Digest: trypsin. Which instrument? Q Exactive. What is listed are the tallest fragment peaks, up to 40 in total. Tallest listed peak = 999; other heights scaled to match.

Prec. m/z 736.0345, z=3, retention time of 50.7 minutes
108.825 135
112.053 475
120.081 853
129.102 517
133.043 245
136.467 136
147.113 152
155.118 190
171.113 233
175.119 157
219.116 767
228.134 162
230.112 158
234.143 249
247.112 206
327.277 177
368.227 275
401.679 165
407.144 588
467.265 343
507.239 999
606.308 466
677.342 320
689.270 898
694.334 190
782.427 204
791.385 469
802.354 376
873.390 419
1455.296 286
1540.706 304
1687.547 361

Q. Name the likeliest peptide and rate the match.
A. M(ox)VC(cam)PQGIAIGTSAINAVGSESK (prob. 99%)

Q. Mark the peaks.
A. 129.102 y1-H2O, 133.043 imm. C(cam), 147.113 y1, 171.113 int GI, 219.116 a2, 228.134 int IN, 234.143 y2, 247.112 b2, 407.144 b3, 507.239 y5, 606.308 y6, 677.342 y7, 689.270 b6, 791.385 y8, 802.354 b7, 873.390 b8

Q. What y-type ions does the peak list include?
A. y1, y2, y5, y6, y7 and y8.

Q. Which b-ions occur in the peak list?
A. b2, b3, b6, b7 and b8.